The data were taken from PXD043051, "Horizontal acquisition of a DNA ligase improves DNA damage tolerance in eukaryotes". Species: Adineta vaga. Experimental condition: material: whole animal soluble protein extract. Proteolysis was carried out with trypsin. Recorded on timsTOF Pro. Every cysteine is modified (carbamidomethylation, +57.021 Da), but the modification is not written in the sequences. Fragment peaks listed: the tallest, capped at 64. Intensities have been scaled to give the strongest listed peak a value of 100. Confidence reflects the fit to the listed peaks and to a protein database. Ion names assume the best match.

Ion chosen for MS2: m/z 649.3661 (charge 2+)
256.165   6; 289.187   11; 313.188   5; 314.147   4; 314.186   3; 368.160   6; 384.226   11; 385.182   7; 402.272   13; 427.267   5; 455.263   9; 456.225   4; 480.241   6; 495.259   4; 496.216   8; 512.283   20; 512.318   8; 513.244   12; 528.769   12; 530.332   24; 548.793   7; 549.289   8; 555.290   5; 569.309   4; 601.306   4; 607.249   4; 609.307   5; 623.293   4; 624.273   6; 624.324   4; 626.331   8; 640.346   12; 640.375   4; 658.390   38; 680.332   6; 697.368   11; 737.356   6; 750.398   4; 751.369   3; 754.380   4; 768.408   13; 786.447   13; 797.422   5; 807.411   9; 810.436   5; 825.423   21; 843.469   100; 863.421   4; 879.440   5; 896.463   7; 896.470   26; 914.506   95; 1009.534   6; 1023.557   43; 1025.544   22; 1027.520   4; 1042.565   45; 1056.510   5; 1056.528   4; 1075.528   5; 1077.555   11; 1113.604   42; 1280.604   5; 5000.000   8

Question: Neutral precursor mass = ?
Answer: 1296.718 Da, i.e. (m/z − 1.00728) × 2.

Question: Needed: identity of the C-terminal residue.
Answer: Lysine, written K.

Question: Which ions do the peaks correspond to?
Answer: 289.187 -> y3 | 402.272 -> y4 | 530.332 -> y5 | 658.390 -> y6 | 786.447 -> y7 | 843.469 -> y8 | 914.506 -> y9 | 1042.565 -> y10 | 1113.604 -> y11 | 256.165 -> b3 | 384.226 -> b4 | 455.263 -> b5 | 512.283 -> b6 | 640.346 -> b7 | 768.408 -> b8 | 896.463 -> b9 | 1009.534 -> b10 | 1025.544 -> y10-NH3 | 548.793 -> y11-NH3++ | 495.259 -> b6-NH3 | 750.398 -> b8-H2O | 751.369 -> b8-NH3 | 879.440 -> b9-NH3 | 427.267 -> a5 | 313.188 -> LAQ internal | 314.147 -> GQQ internal | 385.182 -> QQQ internal

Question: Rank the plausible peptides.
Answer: ALAQAGQQQIAAK, 0.99

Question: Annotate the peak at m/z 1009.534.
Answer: The m/z 1009.534 peak is b10, meaning the first 10 residues (ALAQAGQQQI), charge 1+.

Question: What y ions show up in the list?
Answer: y3, y4, y5, y6, y7, y8, y9, y10 and y11.

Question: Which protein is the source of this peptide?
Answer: Uncharacterized protein (IZO911_LOCUS29872, A0A814Y4I8, Adineta steineri), residues 522 to 534 (not unique: other genes encoding it, 9).

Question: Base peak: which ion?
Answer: The peak at m/z 843.469 is the ion y8, which here means the last 8 residues (GQQQIAAK), charge 1+.